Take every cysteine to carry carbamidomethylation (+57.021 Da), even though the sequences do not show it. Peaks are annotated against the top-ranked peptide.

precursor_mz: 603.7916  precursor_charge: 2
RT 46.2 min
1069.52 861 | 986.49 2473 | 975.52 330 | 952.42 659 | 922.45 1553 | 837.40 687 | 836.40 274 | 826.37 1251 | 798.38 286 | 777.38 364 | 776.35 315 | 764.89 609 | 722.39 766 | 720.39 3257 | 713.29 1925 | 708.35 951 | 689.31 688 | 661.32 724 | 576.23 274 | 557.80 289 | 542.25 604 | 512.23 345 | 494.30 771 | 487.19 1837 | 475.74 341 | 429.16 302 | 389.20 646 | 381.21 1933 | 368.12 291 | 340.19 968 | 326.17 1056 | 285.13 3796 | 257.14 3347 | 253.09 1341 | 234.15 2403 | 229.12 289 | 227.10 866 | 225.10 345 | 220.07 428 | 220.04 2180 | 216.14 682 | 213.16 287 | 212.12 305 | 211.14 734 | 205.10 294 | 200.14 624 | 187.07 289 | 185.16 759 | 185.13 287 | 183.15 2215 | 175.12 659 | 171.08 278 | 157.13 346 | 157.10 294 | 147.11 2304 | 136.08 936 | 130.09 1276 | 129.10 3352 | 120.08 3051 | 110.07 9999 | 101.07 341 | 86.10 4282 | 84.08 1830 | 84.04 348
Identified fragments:
| m/z | ion |
|---|---|
| 147.11 | y(1) +K |
| 234.15 | y(2) +S |
| 381.21 | y(3) +F |
| 494.30 | y(4) +I |
| 720.39 | y(6) +PE |
| 922.45 | y(8) +SD |
| 1069.52 | y(9) +F |
| 285.13 | b(2) +HF |
| 487.19 | b(4) +SD |
| 713.29 | b(6) +PE |
| 826.37 | b(7) +I |
| 129.10 | y(1)-H2O |
| 130.09 | y(1)-NH3 |
| 216.14 | y(2)-H2O |
| 257.14 | a(2) |
| 798.38 | a(7) |
| 227.10 | PE internal |
| 340.19 | PEI internal |
| 429.16 | SDPE internal |
| 84.04 | imm. E-H2O |
| 84.08 | imm. K-NH3 |
| 86.10 | imm. L/I |
| 110.07 | imm. H |
| 120.08 | imm. F |
Sequence: HFSDPEIFSK
Confidence in the match: 99%
Modifications: none
Elemental formula: C56H79N13O17
Backbone bonds with an ion: 7 of 9
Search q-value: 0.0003

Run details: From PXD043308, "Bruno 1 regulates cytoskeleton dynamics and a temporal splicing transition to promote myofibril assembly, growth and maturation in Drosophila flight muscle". Sample source (organism): Drosophila melanogaster. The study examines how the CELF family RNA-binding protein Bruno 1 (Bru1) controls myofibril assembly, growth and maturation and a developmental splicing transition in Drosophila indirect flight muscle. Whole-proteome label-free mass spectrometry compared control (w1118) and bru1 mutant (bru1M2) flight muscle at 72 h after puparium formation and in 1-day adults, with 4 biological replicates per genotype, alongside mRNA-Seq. The sample: material: flight muscle. Proteins were subjected to digestion with trypsin. Acquired on Q Exactive HF with HCD.